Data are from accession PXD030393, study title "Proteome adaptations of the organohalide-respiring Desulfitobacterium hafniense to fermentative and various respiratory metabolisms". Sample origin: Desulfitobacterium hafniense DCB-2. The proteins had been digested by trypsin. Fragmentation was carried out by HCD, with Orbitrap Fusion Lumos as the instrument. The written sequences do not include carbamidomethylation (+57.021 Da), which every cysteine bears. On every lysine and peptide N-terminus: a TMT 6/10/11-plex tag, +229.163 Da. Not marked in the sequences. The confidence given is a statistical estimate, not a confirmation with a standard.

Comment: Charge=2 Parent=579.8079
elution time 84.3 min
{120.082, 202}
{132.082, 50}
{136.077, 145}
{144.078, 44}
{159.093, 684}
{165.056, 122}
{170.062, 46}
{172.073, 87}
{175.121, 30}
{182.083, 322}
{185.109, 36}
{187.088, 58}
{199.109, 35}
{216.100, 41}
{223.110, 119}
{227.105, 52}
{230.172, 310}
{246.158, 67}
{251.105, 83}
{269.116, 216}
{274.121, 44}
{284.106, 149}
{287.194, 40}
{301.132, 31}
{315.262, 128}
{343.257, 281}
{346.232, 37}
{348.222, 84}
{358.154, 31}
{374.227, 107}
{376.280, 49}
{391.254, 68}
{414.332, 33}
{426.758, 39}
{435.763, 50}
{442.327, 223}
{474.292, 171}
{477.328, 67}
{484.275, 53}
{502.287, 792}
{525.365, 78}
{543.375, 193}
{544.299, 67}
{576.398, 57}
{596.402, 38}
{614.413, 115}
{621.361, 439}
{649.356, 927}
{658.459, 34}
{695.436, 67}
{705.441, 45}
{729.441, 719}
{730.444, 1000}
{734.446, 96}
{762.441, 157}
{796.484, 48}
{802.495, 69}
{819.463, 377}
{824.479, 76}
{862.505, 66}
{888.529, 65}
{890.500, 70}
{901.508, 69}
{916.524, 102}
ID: GSQFIGASY, probability 99%
PTMs: only the fixed ones
Molecular formula: C50[13C]4H80N11[15N]O16
Monoisotopic mass: 1157.5920 Da
Error: +8.0 ppm
Intensity explained: 46%
Bonds covered: 8 of 8
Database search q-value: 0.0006
From protein: Aldehyde oxidase and xanthine dehydrogenase molybdopterin binding (Dhaf_3146, B8G1B6)
Residues: 503-511
Protein's organism: Desulfitobacterium hafniense
Precursor neutral mass: 1157.601 Da
Termini: one end was not made by the enzyme
Order taken from the database: none
Peak identities:
immonium F: 120.082
immonium Y: 136.077
y1: 182.083
internal GAS: 216.100
intact tag: 230.172
y2-H2O: 251.105
y2: 269.116
b1: 287.194
a2: 346.232
b2: 374.227
a3: 474.292
b3-H2O: 484.275
b3: 502.287
a4: 621.361
b4: 649.356
a5: 734.446
b5: 762.441
b6: 819.463
a7: 862.505
b7: 890.500